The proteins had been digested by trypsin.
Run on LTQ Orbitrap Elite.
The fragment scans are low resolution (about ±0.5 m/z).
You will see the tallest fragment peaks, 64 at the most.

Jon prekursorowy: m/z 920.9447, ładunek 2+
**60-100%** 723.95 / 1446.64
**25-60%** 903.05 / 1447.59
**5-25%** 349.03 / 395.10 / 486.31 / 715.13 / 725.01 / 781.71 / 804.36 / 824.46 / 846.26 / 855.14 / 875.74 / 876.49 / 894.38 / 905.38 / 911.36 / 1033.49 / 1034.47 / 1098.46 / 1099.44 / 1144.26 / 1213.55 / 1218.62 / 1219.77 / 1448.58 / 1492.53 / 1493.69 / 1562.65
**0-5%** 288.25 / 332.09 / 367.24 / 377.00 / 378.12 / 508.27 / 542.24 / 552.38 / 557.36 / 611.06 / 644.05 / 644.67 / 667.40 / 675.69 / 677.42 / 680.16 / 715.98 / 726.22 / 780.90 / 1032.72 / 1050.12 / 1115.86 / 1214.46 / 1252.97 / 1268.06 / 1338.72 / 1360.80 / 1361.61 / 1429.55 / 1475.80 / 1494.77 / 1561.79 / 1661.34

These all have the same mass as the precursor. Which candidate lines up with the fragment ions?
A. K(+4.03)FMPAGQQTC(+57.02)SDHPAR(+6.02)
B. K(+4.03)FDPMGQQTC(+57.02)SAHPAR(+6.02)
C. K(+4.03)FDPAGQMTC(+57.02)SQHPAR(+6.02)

B

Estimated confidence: 99%
Peak assignments: 723.95 = y13^2, 1446.64 = y13, 1447.59 = y13 isotope, 1218.62 = y11, 855.14 = y15^2, 781.71 = y14^2, 349.03 = y3, 1493.69 = b13 isotope, 1492.53 = b13, 905.38 = y8, 395.10 = b3, 1033.49 = y9, 804.36 = y7, 486.31 = y4, 1219.77 = y11 isotope, 1034.47 = y9 isotope, 332.09 = y3-NH3, 1429.55 = y13-NH3, 557.36 = y5, 367.24 = a3